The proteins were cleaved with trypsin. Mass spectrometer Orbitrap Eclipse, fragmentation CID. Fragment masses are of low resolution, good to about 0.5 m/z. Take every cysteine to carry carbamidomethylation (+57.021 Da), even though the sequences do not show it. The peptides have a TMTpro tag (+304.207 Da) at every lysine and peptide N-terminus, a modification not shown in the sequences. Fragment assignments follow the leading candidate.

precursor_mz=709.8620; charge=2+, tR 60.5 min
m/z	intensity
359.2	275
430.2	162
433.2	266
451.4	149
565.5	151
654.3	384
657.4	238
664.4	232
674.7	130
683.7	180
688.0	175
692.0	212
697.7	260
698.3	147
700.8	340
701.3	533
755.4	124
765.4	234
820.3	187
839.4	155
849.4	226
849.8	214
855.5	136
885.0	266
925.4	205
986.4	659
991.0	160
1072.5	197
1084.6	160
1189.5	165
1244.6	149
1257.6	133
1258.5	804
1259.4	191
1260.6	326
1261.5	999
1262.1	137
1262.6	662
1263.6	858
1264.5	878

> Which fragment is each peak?
y5 at 654.3; y7 +NA at 839.4; y8 +F at 986.4; b1 +Q at 433.2; b4 +FNA at 765.4; b5 +C at 925.4; b6 +F at 1072.5; b8 +TA at 1244.6; prec-H2O++ at 701.3

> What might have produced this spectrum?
{"QFNACFTAR": "near certain"}

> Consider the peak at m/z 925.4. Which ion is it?
m/z 925.4 is identified as b5, representing the first 5 residues (QFNAC), charge 1+.

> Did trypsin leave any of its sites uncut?
It has none.